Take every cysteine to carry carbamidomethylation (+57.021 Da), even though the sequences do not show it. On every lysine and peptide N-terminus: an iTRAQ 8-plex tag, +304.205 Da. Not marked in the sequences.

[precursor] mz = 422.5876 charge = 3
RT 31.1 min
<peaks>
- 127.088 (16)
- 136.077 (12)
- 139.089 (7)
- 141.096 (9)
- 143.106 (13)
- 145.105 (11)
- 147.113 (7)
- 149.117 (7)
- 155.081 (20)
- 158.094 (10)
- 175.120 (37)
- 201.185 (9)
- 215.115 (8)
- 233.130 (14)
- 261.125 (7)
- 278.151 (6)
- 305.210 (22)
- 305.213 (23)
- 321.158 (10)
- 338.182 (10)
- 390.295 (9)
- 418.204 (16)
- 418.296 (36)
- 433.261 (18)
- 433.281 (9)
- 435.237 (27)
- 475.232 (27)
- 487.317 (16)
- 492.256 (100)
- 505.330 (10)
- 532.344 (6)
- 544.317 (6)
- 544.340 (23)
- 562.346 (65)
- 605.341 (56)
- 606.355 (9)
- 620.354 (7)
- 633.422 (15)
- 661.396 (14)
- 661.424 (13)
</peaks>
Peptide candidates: {"ISGVIGPYR": "99%"}
Modifications: only the fixed ones | Error: -2.9 ppm | Bonds covered: 8 of 8 | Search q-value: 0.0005 | From protein: Laminin subunit beta 1 (LAMB1, A0ABI7X5Y1) | Position in protein: 1209-1217 | Protein's organism: Felis catus | Precursor neutral mass: 1264.741 Da
Peak identities: 136.077 -> imm(Y), 155.081 -> GP internal, 158.094 -> y1-17, 175.120 -> y1, 233.130 -> PY-28 internal, 261.125 -> PY internal, 305.213 -> tag ion, 321.158 -> y2-17, 338.182 -> y2, 390.295 -> a1, 418.204 -> y3-17, 418.296 -> b1, 435.237 -> y3, 475.232 -> y4-17, 487.317 -> b2-18, 492.256 -> y4, 505.330 -> b2, 544.340 -> b3-18, 562.346 -> b3, 605.341 -> y5, 633.422 -> a4, 661.424 -> b4

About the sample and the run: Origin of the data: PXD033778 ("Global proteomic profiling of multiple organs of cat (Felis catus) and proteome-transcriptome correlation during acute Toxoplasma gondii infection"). The analysed material came from Felis catus. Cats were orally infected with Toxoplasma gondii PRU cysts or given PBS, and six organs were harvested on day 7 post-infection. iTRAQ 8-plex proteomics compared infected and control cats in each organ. The peptides result from digestion with trypsin. Mass spectrometer used: TripleTOF 5600.